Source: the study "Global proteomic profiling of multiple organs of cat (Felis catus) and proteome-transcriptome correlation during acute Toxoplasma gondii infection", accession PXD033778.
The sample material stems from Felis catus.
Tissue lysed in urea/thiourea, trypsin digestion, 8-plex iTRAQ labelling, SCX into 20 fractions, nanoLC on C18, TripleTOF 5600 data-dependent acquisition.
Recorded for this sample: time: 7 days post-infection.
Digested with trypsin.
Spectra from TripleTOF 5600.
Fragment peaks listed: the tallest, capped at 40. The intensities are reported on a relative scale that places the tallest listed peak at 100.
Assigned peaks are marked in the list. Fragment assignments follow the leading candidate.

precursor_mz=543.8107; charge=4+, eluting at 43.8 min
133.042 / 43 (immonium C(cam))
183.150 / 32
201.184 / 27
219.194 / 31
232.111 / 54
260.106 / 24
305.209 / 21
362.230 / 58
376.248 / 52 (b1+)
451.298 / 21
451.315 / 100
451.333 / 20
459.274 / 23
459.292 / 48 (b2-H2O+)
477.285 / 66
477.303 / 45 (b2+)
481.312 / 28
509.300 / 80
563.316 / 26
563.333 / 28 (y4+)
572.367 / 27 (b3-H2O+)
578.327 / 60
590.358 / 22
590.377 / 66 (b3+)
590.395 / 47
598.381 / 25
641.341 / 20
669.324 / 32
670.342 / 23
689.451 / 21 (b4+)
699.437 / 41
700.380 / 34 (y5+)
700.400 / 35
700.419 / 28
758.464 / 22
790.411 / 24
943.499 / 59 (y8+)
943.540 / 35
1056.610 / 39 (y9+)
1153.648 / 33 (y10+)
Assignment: [iTRAQ8plex]-ATLVC[Carbamidomethyl]VAPLSGVHFQLR
How sure: 99%
Precursor mass error: -2.5 ppm
Share of listed intensity explained: 33%
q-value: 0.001
Order not shown by the fragments: C5-A7, S10-V12, F14-R17